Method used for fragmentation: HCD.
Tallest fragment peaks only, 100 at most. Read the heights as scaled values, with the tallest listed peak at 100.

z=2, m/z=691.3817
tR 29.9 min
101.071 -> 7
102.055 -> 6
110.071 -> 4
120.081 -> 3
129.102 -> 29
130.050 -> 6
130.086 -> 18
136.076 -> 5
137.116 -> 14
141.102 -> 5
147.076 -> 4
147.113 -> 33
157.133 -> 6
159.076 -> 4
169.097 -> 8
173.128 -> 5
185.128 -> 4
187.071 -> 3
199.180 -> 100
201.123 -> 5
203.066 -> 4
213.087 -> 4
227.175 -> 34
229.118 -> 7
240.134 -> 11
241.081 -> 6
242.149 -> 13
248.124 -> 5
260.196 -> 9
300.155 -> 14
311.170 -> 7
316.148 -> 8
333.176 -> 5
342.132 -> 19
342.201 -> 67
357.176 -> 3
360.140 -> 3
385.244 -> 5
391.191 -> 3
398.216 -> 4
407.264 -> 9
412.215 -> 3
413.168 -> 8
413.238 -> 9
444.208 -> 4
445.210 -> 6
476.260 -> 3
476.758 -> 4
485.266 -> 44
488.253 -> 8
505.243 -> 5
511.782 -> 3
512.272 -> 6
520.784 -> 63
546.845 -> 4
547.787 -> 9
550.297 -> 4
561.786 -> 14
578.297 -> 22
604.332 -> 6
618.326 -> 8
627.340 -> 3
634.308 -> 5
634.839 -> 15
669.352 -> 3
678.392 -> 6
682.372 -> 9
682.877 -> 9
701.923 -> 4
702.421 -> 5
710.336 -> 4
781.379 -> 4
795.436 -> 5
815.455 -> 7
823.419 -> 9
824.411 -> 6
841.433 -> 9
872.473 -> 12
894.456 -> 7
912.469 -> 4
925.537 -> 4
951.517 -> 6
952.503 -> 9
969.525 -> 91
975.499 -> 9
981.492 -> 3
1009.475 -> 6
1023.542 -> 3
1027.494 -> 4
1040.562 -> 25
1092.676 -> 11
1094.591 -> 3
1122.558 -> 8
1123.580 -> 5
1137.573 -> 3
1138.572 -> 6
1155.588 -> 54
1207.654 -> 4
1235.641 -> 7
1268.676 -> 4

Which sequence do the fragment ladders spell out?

The neutral mass calculated from the precursor m/z 691.3817 and charge 2+ is 1380.749 Da.

y series, C-terminal residue first, counted from water plus a proton (19.018):
y1 147.113: +128.095 = K
y2 260.196: +113.083 = L/I
y3 407.264: +147.068 = F
y5 678.392: +271.128 = a gap that may be D + R (this step gives no order)
y6 815.455: +137.063 = H
y7 872.473: +57.018 = G
y8 969.525: +97.052 = P
y9 1040.562: +71.037 = A
y10 1155.588: +115.026 = D
y11 1268.676: +113.088 = L/I
Final y -> MH+: 113.08 = L/I

b series read N-terminus first; origin at a proton (1.007):
b2 227.175: +226.168 = possibly L/I + L/I
b3 342.201: +115.026 = D
b4 413.238: +71.037 = A
b 975.499: +562.261 = a stretch that the mass alone does not identify
b 1122.558: +147.059 = F
b 1235.641: +113.083 = L/I
Final b -> MH+ less water: 128.10 = K

Partial sequence: LLDAPGH<271.128>FLK. Leu and Ile weigh the same, so both are written L.

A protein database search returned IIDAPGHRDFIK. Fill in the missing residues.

271.128: RD, 271.128 by calculation
The whole peptide comes to 1380.751 Da, against 1380.749 measured.

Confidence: 99%
Matched peaks:
* 110.07 = immonium H
* 120.08 = immonium F
* 129.10 = y_1-H2O
* 130.09 = y_1-NH3
* 141.10 = int(AP-CO)
* 147.11 = y_1
* 159.08 = int(DA-CO)
* 169.10 = int(AP)
* 187.07 = int(DA)
* 199.18 = a_2
* 201.12 = int(ID-CO)
* 227.18 = b_2
* 229.12 = int(ID)
* 260.20 = y_2
* 300.16 = int(IDA)
* 342.20 = b_3
* 385.24 = a_4
* 407.26 = y_3
* 413.24 = b_4
* 476.26 = y_8-H2O++
* 476.76 = y_8-H2O++ M+1
* 485.27 = y_8++
* 488.25 = b_9++
* 511.78 = y_9-H2O++
* 512.27 = y_9-NH3++
* 520.78 = y_9++
* 561.79 = b_10++
* 578.30 = y_10++
* 618.33 = b_11++
* 634.84 = y_11++
* 678.39 = y_5
* 682.37 = prec-H2O++
* 682.88 = prec-H2O++ M+1
* 710.34 = int(PGHRDF)
* 815.46 = y_6
* 872.47 = y_7
* 951.52 = y_8-H2O
* 952.50 = y_8-NH3
* 969.53 = y_8
* 975.50 = b_9
* 1023.54 = y_9-NH3
* 1040.56 = y_9
* 1122.56 = b_10
* 1137.57 = y_10-H2O
* 1138.57 = y_10-NH3
* 1155.59 = y_10
* 1207.65 = a_11
* 1235.64 = b_11
* 1268.68 = y_11